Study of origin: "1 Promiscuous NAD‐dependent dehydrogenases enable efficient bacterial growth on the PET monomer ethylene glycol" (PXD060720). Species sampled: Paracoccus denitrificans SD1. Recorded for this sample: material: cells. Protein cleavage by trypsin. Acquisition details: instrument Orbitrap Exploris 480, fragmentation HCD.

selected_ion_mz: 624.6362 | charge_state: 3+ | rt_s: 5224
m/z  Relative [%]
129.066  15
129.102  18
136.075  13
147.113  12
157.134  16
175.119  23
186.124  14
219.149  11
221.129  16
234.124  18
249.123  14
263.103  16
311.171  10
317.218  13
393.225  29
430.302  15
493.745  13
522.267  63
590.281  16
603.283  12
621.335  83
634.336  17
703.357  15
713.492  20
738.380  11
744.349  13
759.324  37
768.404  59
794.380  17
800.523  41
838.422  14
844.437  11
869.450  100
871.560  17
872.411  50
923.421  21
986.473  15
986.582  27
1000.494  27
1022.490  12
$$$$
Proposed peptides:
1. GASDDKGQLMTFVEAFR - 99%
PTMs: none
Monoisotopic mass: 1870.8883 Da
Precursor error: -0.8 ppm
Protein: Peptidase M20 (Pden_1823, A1B326)
Location: 124-140
Peak labels: 869.450 (y7), 621.335 (y5), 522.267 (y4), 768.404 (y6), 872.411 (b9), 759.324 (b8), 393.225 (y3), 1000.494 (y8), 175.119 (y1), 221.129 (int. TF-CO), 129.066 (b2), 186.124 (int. KG), 249.123 (int. TF), 311.171 (y5(2+))
Probable co-eluting peptide: NVVDPVNIVEGFGADTAR, 3+, precursor 624.99. Ions: 738.380 (b7), 794.380 (y8), 923.421 (y9), 1022.490 (y10)